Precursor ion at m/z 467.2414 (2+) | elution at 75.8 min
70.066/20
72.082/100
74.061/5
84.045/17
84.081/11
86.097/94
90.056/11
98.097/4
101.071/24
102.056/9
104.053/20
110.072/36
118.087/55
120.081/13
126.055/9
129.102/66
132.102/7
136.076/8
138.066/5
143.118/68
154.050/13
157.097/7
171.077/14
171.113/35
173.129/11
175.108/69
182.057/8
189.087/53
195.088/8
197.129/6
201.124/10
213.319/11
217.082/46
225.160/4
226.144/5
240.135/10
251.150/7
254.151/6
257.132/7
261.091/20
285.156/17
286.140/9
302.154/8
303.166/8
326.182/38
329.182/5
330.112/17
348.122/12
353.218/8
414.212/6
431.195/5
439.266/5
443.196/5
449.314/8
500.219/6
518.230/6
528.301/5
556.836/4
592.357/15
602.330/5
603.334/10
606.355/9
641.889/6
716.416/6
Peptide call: AVMESIQGV (0.99)
PTMs: none; Calculated mass: 932.4637 Da; Intensity explained: 63%; Protein: Ubiquitin carboxyl-terminal hydrolase 28 (USP28, Q96RU2); Species: Homo sapiens
Fragment matches: 72.082 is Imm-V | 84.045 is Imm-E-18 | 86.097 is Imm-L/I | 101.071 is Imm-Q | 102.056 is Imm-E | 104.053 is Imm-M | 118.087 is y(1) | 143.118 is a(2) | 157.097 is y(2)-18 | 171.113 is b(2) | 173.129 is int. SI-28 | 175.108 is y(2) | 189.087 is int. ES-28 | 201.124 is int. SI | 217.082 is int. ES | 261.091 is int. ME | 285.156 is y(3)-18 | 286.140 is y(3)-17 | 302.154 is b(3) | 303.166 is y(3) | 329.182 is int. SIQ | 330.112 is int. MES-18 | 348.122 is int. MES | 431.195 is b(4) | 500.219 is b(5)-18 | 518.230 is b(5)

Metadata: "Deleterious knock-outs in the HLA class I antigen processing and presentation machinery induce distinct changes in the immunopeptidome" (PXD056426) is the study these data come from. Origin (species): Homo sapiens. The sample: strain: HAP1; material: cultured cells; extract: HLA class I immunopeptides (W6/32 immunoprecipitation). The spectra come from peptides that were not subjected to protease digestion. MS2 spectra: HCD, acquired on Q Exactive HF.